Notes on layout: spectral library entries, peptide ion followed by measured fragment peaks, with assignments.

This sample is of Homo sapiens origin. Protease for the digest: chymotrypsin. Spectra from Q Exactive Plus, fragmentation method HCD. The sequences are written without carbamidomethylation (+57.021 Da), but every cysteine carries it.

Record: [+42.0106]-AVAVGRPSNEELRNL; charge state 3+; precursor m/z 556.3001
102.054,2% = imm. E / 118.085,2% / 120.081,4% / 129.102,4% / 136.075,4% /
143.118,11% = int VA-CO / 166.085,2% / 171.113,9% = int VA / 183.113,4% / 185.128,3% = a2 /
189.122,2% / 197.102,2% / 211.106,2% / 213.123,49% = b2 / 228.134,4% = y2-H2O /
229.153,3% / 256.165,2% = a3 / 283.143,2% / 284.160,29% = b3 / 313.198,3% = int VGR /
315.145,3% / 316.128,2% / 383.229,2% = b4 / 384.235,3% = y3-H2O / 402.245,2% = y3 /
496.284,2% / 507.781,2% / 515.329,11% = y4 / 536.276,4% = y9²⁺ / 569.802,3% /
577.784,2% / 586.294,6% / 589.311,2% / 605.322,2% = y10-H2O²⁺ / 605.816,2% = y10-NH3²⁺ /
614.321,2% = y10²⁺ / 634.325,3% = y11-NH3²⁺ / 635.829,7% / 642.836,76% = y11²⁺ / 644.372,2% = y5 /
662.352,3% / 662.844,3% / 671.347,10% / 680.374,2% / 683.856,3% = y12-NH3²⁺ /
692.369,78% = y12²⁺ / 710.368,2% / 719.378,3% = y13-NH3²⁺ / 719.872,4% / 727.888,100% = y13²⁺ /
733.419,2% / 733.920,2% / 759.862,2% / 768.382,2% / 770.341,2% /
776.886,3% / 777.423,6% = y14²⁺ / 793.448,2% / 869.415,2% / 883.468,2% /
922.502,4% / 940.445,3% / 947.448,2% / 1071.542,8% = y9
Posterior probability: 99%

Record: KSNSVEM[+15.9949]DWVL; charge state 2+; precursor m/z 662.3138
100.821,4% / 110.071,3% / 120.081,21% / 129.102,28% / 130.065,60% /
132.081,7% / 132.102,13% = y1 / 136.075,5% / 157.133,6% / 159.091,100% = imm. W /
166.086,10% / 185.128,6% / 187.086,9% / 201.123,4% / 231.170,25% = y2 /
258.162,4% / 259.073,3% = int EM[+15.9949]-H2O / 263.069,9% = int M[+15.9949]D / 274.118,9% = int DW-CO / 277.085,4% = int EM[+15.9949] /
277.118,4% / 284.103,4% / 295.102,5% / 302.113,10% = int DW / 313.113,5% /
330.174,4% = b3 / 366.140,9% / 374.100,5% = int EM[+15.9949]D-H2O / 384.150,7% / 392.110,5% = int EM[+15.9949]D /
396.680,4% = b7²⁺ / 417.208,4% = b4 / 449.149,5% = int M[+15.9949]DW / 454.193,7% = b8²⁺ / 498.267,7% = b5-H2O /
501.238,7% / 506.225,4% / 515.234,8% / 516.277,15% = b5 / 524.231,4% /
524.727,8% / 532.186,4% / 533.236,37% / 538.229,4% = b9-H2O²⁺ / 547.235,11% = b9²⁺ /
578.197,4% / 596.762,4% = b10²⁺ / 645.320,15% = b6 / 728.356,4% = b7-CH4SO / 786.373,4% /
792.354,9% = b7 / 843.380,9% = b8-CH4SO / 889.368,5% = b8-H2O / 907.380,73% = b8 / 955.389,3% /
976.397,6% / 999.463,4% / 1029.468,12% = b9-CH4SO / 1030.450,5% / 1063.466,15% /
1065.463,5% = a9 / 1075.445,6% = b9-H2O / 1093.459,33% = b9 / 1192.515,4%
Posterior probability: 99%